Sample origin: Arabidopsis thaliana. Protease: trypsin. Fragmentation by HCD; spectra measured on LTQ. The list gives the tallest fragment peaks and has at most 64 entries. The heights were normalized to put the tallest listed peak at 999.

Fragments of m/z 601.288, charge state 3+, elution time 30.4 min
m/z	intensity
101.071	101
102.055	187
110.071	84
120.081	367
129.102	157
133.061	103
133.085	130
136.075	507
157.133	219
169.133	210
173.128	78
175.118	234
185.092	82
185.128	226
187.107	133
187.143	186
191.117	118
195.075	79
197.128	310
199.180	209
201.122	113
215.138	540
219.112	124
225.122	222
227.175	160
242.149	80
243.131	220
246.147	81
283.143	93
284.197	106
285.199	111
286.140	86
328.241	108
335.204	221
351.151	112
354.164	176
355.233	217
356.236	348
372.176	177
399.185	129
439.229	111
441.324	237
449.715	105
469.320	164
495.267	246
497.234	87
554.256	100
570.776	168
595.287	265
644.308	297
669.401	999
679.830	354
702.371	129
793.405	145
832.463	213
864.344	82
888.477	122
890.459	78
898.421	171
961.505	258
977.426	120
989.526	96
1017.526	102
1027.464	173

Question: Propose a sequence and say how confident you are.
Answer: QTDVAFLESEKDTYR
Estimated confidence: probable

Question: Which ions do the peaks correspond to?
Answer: Y immonium (136.075); F immonium (120.081); y11++ (679.830); y10++ (644.308); parent-H2O+++ (595.287); y1 (175.118); E immonium (102.055); y8 (1027.464); y7 (898.421); y9++ (570.776); y3 (439.229); y7++ (449.715); a1 (101.071); y4 (554.256); b5-H2O (497.234); int(DVA) (286.140)

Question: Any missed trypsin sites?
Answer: 1; cleavage was missed after K11.

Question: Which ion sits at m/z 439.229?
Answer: The identity of the m/z 439.229 peak is y3: the last 3 residues (TYR), charge 1+.